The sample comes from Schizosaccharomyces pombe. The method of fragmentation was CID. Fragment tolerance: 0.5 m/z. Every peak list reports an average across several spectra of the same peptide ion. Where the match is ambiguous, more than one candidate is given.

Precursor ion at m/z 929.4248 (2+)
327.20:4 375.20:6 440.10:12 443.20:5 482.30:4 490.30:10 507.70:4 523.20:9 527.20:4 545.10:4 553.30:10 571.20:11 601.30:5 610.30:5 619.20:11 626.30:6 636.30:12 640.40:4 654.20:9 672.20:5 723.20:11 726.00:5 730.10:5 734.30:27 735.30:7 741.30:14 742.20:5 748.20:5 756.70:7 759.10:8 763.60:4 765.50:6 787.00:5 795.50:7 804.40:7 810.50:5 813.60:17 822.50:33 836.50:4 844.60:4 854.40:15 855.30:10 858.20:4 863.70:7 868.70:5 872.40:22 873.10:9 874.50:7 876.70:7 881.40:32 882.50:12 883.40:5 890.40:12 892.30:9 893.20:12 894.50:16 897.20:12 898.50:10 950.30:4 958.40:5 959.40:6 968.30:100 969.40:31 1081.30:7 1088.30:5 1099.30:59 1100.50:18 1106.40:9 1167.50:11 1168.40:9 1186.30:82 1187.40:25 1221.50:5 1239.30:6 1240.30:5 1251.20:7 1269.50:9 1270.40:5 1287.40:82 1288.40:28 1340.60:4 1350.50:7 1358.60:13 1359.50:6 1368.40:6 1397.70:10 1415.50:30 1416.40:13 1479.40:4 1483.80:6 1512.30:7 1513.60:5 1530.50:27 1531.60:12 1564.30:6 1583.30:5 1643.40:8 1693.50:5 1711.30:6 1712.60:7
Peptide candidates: {"ITIDGATSMSFDEDVEK": "99%"}
Mods: none | Calculated monoisotopic mass: 1856.8350 Da | Order not fixed by the main ion series: V15-K17
Matched peaks:
ion	m/z
y8	968.30
y11	1287.40
y10	1186.30
y9	1099.30
y15++	822.50
y7	881.40
y8 isotope	969.40
y13	1415.50
y11 isotope	1288.40
y14	1530.50
y6	734.30
y10 isotope	1187.40
b9-H2O	872.40
y9 isotope	1100.50
b8-H2O	741.30
y13 isotope	1416.40
y12	1358.60
y14 isotope	1531.60
b9	890.40
y7 isotope	882.50
b6	571.20
y5	619.20
y4	490.30
b6-H2O	553.30
y16++	873.10
y11-H2O	1269.50
b11-H2O	1106.40
b7-H2O	654.20
b8	759.10
y9-H2O	1081.30
y6 isotope	735.30
b13-H2O	1350.50
b12	1239.30
b13	1368.40
y3	375.20
y12 isotope	1359.50
b10-H2O	959.40
y14-NH3	1513.60
y5-H2O	601.30
b7	672.20
b4	443.20
b8-H2O isotope	742.20
b16-H2O	1693.50
b12-H2O	1221.50
b12 isotope	1240.30
b5-H2O	482.30
y8-H2O	950.30